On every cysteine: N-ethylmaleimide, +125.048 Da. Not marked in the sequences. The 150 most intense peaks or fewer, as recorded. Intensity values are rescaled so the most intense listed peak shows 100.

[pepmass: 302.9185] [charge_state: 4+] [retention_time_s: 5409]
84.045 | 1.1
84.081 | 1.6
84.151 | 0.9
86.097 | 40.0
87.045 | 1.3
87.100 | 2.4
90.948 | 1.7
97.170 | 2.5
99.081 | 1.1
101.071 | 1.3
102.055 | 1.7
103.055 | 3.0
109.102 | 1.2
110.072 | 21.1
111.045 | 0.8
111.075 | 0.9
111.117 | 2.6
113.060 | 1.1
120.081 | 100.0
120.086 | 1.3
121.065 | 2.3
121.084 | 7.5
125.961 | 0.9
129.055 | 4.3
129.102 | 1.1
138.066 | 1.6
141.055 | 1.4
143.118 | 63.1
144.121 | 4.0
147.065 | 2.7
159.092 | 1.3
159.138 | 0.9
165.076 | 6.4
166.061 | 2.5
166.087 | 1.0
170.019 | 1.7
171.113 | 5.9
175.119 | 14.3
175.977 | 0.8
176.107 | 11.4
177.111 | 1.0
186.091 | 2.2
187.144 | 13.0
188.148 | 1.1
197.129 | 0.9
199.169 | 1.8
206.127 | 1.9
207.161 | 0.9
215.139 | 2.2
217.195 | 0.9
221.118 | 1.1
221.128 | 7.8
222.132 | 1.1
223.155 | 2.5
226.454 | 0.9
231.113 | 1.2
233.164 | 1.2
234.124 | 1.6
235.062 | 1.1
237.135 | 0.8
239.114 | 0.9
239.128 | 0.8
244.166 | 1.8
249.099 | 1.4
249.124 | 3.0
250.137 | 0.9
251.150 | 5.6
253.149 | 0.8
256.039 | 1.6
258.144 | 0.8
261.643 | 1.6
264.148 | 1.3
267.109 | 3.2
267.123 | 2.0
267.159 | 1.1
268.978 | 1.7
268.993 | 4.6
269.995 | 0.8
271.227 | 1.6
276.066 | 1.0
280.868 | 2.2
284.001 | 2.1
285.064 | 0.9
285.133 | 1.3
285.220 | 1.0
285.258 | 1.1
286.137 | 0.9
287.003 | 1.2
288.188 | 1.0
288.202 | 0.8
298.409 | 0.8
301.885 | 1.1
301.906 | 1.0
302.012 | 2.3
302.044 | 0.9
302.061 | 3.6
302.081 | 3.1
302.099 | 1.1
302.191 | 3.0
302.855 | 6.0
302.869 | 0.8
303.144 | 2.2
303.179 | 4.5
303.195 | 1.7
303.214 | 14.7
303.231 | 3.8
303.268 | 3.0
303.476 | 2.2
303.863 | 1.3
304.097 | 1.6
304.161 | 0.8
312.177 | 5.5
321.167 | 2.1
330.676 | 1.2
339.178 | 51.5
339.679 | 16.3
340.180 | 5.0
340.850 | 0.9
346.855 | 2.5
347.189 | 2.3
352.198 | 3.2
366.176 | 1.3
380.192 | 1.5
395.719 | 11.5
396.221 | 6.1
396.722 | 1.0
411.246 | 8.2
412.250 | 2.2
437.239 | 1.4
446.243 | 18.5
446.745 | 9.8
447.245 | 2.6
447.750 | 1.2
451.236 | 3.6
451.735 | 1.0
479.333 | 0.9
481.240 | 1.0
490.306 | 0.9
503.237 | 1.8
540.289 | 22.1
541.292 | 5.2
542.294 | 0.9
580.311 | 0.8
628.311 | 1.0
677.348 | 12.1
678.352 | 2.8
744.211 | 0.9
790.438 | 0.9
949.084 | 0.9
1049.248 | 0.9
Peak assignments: 84.045 Imm-E-18, 86.097 Imm-L/I, 87.100 Imm-L/I 13C, 102.055 Imm-E, 110.072 Imm-H, 111.075 Imm-H 13C, 120.081 Imm-F, 121.084 Imm-F 13C, 143.118 a(2), 144.121 a(2) 13C, 171.113 b(2), 175.119 y(1), 187.144 int. TL-28, 188.148 int. TL-28 13C, 197.129 int. TL-18, 206.127 y(3)^2, 215.139 int. TL, 221.128 int. FT-28, 222.132 int. FT-28 13C, 223.155 int. LH-28, 226.454 y(5)^3, 231.113 int. FT-18, 237.135 int. VH, 239.114 int. HE-28, 249.099 int. HE-18, 249.124 int. FT, 251.150 int. LH, 261.643 y(4)-18^2, 264.148 y(6)^3, 267.109 int. HE, 312.177 y(2), 339.178 y(5)^2, 339.679 y(5)^2 13C, 340.180 y(5)^2 13C2, 346.855 y(8)^3, 347.189 y(8)^3 13C, 352.198 int. TLH, 366.176 int. HEV, 380.192 int. LHE, 395.719 y(6)^2, 396.221 y(6)^2 13C, 396.722 y(6)^2 13C2, 411.246 y(3), 412.250 y(3) 13C, 437.239 y(7)-18^2, 446.243 y(7)^2, 446.745 y(7)^2 13C, 447.245 y(7)^2 13C2, 447.750 y(7)^2 13C3, 481.240 int. TLHE, 503.237 int. HEVH, 540.289 y(4), 541.292 y(4) 13C, 542.294 y(4) 13C2, 677.348 y(5), 678.352 y(5) 13C, 790.438 y(6)
Call: GIFTLHEVHR, very high
Calculated mass: 1207.6462 Da; Precursor mass error: -1.1 ppm; Share of listed intensity explained: 74%; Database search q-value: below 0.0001; Protein match: Intermembrane lipid transfer protein Vps13 (Vps13, A1Z713); Organism: Drosophila melanogaster

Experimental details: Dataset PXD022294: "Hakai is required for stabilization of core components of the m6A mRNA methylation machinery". Sample species: Drosophila melanogaster. The sample: strain: S2R+; material: cells; genotype: control knockdown (lacZ dsRNA). Digestion of the proteins employed trypsin. Fragment spectra were generated by HCD and measured on Q Exactive Plus.